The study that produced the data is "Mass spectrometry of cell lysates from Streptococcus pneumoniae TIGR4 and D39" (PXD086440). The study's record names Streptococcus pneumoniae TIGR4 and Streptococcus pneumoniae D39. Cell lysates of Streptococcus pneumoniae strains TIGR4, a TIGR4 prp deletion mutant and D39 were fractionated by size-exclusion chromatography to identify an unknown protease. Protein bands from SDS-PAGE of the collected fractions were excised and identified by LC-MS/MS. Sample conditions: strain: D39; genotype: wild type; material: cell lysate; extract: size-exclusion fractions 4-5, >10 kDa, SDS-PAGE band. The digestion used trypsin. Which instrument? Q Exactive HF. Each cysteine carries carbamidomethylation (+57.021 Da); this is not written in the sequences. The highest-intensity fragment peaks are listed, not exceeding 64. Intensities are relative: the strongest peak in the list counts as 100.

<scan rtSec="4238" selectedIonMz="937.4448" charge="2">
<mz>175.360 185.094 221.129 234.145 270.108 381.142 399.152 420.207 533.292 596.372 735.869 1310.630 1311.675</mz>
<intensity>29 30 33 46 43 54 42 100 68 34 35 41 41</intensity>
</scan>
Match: EGETFGNTYQTIIDASK (tentative)
Peak annotations: 234.145 [y2+] | 420.207 [y4+] | 533.292 [y5+] | 399.152 [b4-H2O+]